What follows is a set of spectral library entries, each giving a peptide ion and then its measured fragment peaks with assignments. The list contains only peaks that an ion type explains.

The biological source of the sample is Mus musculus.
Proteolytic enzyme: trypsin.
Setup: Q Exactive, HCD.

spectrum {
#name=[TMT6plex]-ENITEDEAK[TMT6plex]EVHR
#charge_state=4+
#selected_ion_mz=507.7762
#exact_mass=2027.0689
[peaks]
102.056 | 1180 E immonium
110.072 | 1339 H immonium
157.109 | 245 y1-H2O
158.093 | 295 y1-NH3
175.119 | 2734 y1
203.103 | 417 int. TE-CO
227.067 | 281 int. ED-H2O
230.171 | 2739 whole tag
231.098 | 370 int. TE
237.134 | 239 int. VH
245.077 | 297 int. ED
295.152 | 323 y2-NH3
312.178 | 781 y2
331.218 | 613 a1
359.213 | 2201 b1
411.247 | 809 y3
429.302 | 285 int. AK[TMT6plex]
445.261 | 1309 a2
449.277 | 765 y5++
455.245 | 259 b2-H2O
456.227 | 300 b2-NH3
473.256 | 10000 b2
484.796 | 1534 y6++
487.307 | 274 int. K[TMT6plex]E
540.318 | 403 y7-H2O++
549.318 | 1891 y7++
558.346 | 2366 a3
586.340 | 2615 b3
606.831 | 1587 y8++
662.346 | 826 y9-H2O++
669.378 | 782 b4-H2O
671.352 | 1459 y9++
687.386 | 623 b4
721.875 | 501 y10++
931.456 | 389 b6
}
How sure: 0.99

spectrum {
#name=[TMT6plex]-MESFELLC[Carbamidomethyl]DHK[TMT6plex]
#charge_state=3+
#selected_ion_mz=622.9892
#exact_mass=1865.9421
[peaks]
102.055 | 1238 E immonium
110.072 | 5361 H immonium
120.081 | 2700 F immonium
133.043 | 609 C(cam) immonium
225.099 | 325 int. DH-CO
230.170 | 10000 whole tag
253.093 | 484 int. DH
257.171 | 3398 y2++
314.685 | 319 y3++
361.210 | 549 b1
376.275 | 6621 y1
385.694 | 294 y4-H2O++
394.701 | 587 y4++
451.240 | 298 y5++
490.253 | 1043 b2
513.334 | 5020 y2
559.273 | 510 b3-H2O
577.285 | 1643 b3
628.361 | 875 y3
696.357 | 742 a4
706.340 | 421 b4-H2O
724.352 | 1516 b4
788.390 | 861 y4
825.399 | 831 a5
853.395 | 5957 b5
901.475 | 351 y5
938.482 | 354 a6
966.482 | 1207 b6
}
How sure: 0.99